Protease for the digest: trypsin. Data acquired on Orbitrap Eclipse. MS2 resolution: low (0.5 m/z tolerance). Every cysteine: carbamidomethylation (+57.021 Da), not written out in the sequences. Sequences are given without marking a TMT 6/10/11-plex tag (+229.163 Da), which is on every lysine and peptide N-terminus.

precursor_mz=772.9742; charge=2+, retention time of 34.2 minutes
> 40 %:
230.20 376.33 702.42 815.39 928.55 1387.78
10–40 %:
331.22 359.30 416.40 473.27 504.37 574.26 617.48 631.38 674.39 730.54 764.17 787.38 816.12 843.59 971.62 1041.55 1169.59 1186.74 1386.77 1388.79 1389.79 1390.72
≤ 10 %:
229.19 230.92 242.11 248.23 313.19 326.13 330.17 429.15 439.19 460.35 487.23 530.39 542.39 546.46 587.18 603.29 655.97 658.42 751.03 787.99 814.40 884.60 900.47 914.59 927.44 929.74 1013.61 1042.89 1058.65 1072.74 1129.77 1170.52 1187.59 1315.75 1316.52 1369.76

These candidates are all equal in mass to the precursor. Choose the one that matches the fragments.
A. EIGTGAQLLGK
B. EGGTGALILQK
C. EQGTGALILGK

Best fit: B

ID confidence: secure, 99%
Marked peaks: 331.22 a1+, 359.30 b1+, 376.33 y1+, 416.40 b2+, 473.27 b3+, 487.23 y2-NH3+, 504.37 y2+, 546.46 a4+, 574.26 b4+, 603.29 a5+, 617.48 y3+, 631.38 b5+, 674.39 a6+, 702.42 b6+, 730.54 y4+, 764.17 p-H2O++, 815.39 b7+, 843.59 y5+, 914.59 y6+, 928.55 b8+, 929.74 b8+ isotope, 971.62 y7+, 1013.61 a9+, 1041.55 b9+, 1072.74 y8+, 1129.77 y9+, 1169.59 b10+, 1170.52 b10+ isotope, 1186.74 y10+, 1187.59 y10+ isotope